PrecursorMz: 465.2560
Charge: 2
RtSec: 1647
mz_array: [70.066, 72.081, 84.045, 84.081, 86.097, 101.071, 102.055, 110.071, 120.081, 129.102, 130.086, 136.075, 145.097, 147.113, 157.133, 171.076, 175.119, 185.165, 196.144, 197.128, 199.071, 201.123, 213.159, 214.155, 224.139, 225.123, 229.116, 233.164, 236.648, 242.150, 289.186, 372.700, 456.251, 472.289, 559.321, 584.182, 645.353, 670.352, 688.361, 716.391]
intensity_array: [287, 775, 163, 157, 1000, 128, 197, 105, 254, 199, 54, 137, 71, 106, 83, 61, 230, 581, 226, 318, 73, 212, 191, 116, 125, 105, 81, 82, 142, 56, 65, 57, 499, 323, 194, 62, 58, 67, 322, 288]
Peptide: QLESPSLR
Assignment confidence: 0.99
Competing matches: -
PTMs: none; Monoisotopic mass: 928.4978 Da; Precursor error: -0.4 ppm; Intensity explained: 51%; Cleavages seen: 4 of 7; Source protein: Klotho (KL, E1BAI2); Order taken from the database: Q1-L2, P5-L7
Explained peaks: 70.066 is P immonium, 84.045 is E-H2O immonium, 86.097 is L/I immonium, 101.071 is a1+, 102.055 is E immonium, 175.119 is y1+, 201.123 is int(SL), 214.155 is a2+, 224.139 is b2-H2O+, 225.123 is b2-NH3+, 236.648 is y4++, 242.150 is b2+, 456.251 is p-H2O++, 472.289 is y4+, 559.321 is y5+, 670.352 is y6-H2O+, 688.361 is y6+

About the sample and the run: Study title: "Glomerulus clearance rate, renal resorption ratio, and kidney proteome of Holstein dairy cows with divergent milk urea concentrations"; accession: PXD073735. This one is from Bos taurus. Sample details: strain: German Holstein; material: kidney cortex and medulla; medium: total mixed ration, 15% crude protein. The protease here was trypsin. Which instrument? Q Exactive HF.